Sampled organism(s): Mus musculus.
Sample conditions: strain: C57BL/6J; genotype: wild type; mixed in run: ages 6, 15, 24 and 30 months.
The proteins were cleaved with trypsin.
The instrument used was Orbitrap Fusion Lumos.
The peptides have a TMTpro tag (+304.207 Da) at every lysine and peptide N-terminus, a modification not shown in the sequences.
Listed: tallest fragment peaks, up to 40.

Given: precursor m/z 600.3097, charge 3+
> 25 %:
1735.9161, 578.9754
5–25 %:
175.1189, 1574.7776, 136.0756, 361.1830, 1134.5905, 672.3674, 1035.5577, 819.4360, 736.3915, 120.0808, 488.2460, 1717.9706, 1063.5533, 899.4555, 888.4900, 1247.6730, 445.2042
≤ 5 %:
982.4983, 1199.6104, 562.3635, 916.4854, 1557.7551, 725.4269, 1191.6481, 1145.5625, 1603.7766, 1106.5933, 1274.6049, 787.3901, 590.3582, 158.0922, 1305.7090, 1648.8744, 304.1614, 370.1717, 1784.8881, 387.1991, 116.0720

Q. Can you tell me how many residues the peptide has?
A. Residue count: 11.

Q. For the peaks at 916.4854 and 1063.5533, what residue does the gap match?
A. With a residue mass of 147.0684, phenylalanine (F) matches the gap of 147.0679.

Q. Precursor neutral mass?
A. Computed: 1797.907 Da. Method: (m/z − 1.00728) × 3.

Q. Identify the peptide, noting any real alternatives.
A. REYYFAITM(ox)ER (prob. 99%)

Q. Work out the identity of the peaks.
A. precursor-CH4SO^3 578.9754; y1 175.1189; imm(Y) 136.0756; b6 1134.5905; y6-CH4SO 672.3674; a5 1035.5577; y7-CH4SO 819.4360; b3-NH3 736.3915; imm(F) 120.0808; y4-CH4SO 488.2460; b5 1063.5533; b4-NH3 899.4555; a4 888.4900; b7 1247.6730; y8-CH4SO 982.4983; a2 562.3635; b4 916.4854; a3 725.4269; y9-CH4SO 1145.5625; a6 1106.5933; y10-CH4SO 1274.6049; b2 590.3582; y1-NH3 158.0922; y2 304.1614; y3-CH4SO 387.1991

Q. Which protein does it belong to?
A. Succinate--CoA ligase [ADP-forming] subunit beta, mitochondrial (Sucla2, Q9Z2I9), residues 165 to 175.

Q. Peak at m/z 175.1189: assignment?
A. Assignment for m/z 175.1189: y1, i.e. the last residue (R), charge 1+.

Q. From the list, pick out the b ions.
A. b2, b4, b5, b6 and b7.

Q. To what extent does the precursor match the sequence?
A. The theoretical m/z is 600.3088, which gives an error of +1.6 ppm.